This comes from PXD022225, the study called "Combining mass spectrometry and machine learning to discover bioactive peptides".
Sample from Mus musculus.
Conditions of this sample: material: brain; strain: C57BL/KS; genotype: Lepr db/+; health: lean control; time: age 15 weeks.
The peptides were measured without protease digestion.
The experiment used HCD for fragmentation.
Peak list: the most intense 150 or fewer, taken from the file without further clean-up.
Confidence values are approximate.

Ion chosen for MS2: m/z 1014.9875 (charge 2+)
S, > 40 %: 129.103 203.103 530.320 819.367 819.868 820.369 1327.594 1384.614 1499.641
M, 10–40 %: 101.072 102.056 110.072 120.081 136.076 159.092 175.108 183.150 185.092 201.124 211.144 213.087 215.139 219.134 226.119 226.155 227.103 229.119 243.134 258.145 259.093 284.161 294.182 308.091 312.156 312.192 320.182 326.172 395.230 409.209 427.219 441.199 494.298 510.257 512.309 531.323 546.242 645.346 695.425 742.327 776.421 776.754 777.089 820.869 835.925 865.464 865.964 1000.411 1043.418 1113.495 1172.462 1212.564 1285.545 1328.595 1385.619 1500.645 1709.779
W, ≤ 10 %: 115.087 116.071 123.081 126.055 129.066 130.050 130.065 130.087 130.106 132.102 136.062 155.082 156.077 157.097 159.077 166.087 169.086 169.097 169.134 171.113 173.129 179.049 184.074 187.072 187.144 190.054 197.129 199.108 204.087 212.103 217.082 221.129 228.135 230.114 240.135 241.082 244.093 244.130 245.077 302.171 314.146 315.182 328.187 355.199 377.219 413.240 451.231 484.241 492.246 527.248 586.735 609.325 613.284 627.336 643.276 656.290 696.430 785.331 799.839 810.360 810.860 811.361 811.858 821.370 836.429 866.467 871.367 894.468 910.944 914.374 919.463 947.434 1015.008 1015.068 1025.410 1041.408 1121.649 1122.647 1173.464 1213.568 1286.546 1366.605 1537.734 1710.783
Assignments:
ion	m/z
y2+ +TV	219.134
y3+ +T	320.182
y5+ +PL	530.320
y6+ +D	645.346
b5+	527.248
b6+ +E	656.290
b7+ +E	785.331
b8+ +E	914.374
b9+ +E	1043.418
b10+ +E	1172.462
b10++	586.735
b11+ +L	1285.545
b11++	643.276
b12+ +V	1384.614
b13+ +D	1499.641
b15+ +PL	1709.779
y2-H2O+	201.124
y3-H2O+	302.171
y5-H2O+	512.309
y6-H2O+	627.336
b9-H2O+	1025.410
b12-H2O+	1366.605
b17-H2O++	947.434
PLT-H2O internal	294.182
VDP internal	312.156
PLT internal	312.192
DPL internal	326.172
LVD internal	328.187
PKE internal	355.199
PLTT internal	413.240
DPLT internal	427.219
PKEE internal	484.241
PKEEE internal	613.284
PKEEEE internal	742.327
Imm-E	102.056
y5+ M+1	531.323
b10+ M+1	1173.464
b11+ M+1	1286.546
b12+ M+1	1385.619
b13+ M+1	1500.645
b15+ M+1	1710.783
Sequence: GDPKEEEEEELVDPLTTV (prob. 99%)
Monoisotopic mass: 2027.9423 Da | Mass error: +9.0 ppm | Protein match: Cytochrome b-c1 complex subunit 6, mitochondrial (Uqcrh, P99028) | Taxon: Mus musculus | Stretches of unproven order: G1-E5, P14-L15, T17-V18